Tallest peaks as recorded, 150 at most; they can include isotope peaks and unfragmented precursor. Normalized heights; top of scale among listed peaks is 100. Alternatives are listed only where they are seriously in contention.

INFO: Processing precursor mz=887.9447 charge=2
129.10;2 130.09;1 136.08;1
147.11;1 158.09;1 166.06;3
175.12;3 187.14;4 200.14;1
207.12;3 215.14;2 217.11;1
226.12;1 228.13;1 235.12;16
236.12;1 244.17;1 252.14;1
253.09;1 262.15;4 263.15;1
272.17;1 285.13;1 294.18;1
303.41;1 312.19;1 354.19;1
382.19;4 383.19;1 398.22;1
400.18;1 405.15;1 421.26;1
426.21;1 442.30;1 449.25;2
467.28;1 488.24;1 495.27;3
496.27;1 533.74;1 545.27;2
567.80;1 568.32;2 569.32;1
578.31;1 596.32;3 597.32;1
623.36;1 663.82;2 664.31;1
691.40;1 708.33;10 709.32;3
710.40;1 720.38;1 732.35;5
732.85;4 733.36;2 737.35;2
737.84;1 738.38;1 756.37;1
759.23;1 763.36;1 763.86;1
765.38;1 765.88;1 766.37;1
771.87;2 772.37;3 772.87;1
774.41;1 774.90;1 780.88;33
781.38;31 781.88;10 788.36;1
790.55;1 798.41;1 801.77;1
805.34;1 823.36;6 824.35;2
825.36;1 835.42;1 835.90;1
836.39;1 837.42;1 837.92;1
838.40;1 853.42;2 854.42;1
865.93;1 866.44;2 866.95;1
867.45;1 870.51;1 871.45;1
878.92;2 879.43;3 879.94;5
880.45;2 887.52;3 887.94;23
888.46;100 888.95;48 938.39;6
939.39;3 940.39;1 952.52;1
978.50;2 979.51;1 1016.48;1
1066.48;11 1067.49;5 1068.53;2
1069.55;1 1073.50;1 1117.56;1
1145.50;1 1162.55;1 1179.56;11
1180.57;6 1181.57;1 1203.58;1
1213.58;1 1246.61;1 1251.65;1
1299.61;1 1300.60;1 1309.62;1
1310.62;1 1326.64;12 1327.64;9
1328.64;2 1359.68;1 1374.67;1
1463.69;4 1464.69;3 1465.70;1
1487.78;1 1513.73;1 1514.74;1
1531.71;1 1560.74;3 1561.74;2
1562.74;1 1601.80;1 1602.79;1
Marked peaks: 136.08 (imm Y), 158.09 (y1-NH3), 175.12 (y1), 187.14 (a2), 207.12 (internal-PH-CO), 215.14 (b2), 235.12 (internal-PH), 236.12 (internal-PH M+1), 262.15 (y2), 285.13 (internal-HF), 294.18 (b3-H2O), 312.19 (b3), 382.19 (internal-PHF), 383.19 (internal-PHF M+1), 398.22 (internal-HFI), 421.26 (a4), 449.25 (b4), 488.24 (y4), 495.27 (internal-LPHF), 533.74 (y9++), 545.27 (y5), 578.31 (b5-H2O), 596.32 (b5), 597.32 (b5 M+1), 663.82 (y11++), 691.40 (b6-H2O), 708.33 (y6), 732.35 (y12++), 732.85 (y12++ M+1), 733.36 (y12++ M+2), 771.87 (y13-H2O++), 772.37 (y13-H2O++ M+1), 772.87 (y13-H2O++ M+2), 780.88 (y13++), 781.38 (y13++ M+1), 781.88 (y13++ M+2), 823.36 (y7), 824.35 (y7 M+1), 825.36 (y7 M+2), 837.42 (y14++), 837.92 (y14++ M+1), 879.43 (parent-NH3++), 887.94 (parent++), 938.39 (y8), 939.39 (y8 M+1), 940.39 (y8 M+2), 952.52 (b8), 1066.48 (y9), 1067.49 (y9 M+1), 1179.56 (y10), 1180.57 (y10 M+1), 1181.57 (y10 M+2), 1213.58 (b10-NH3), 1326.64 (y11), 1327.64 (y11 M+1), 1328.64 (y11 M+2), 1463.69 (y12), 1464.69 (y12 M+1), 1465.70 (y12 M+2), 1513.73 (b13), 1514.74 (b13 M+1), 1560.74 (y13), 1561.74 (y13 M+1), 1562.74 (y13 M+2)
Candidates:
* TLPHFIKDDYGPESR [0.99]
Formula: C80H119N21O25; Theoretical neutral mass: 1773.8686 Da; Backbone bonds with an ion: 13 of 14; Source protein: DNA-directed RNA polymerase II subunit RPB1 (POLR2A, P24928); Protein positions: 806-820; Taxon: Homo sapiens; Residues the ladder does not order: P12-E13

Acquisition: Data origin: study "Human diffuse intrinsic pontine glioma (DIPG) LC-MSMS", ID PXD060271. organism=Homo sapiens. The peptides result from digestion with trypsin. Peptides were fragmented with HCD and the spectra were recorded on Q Exactive HF.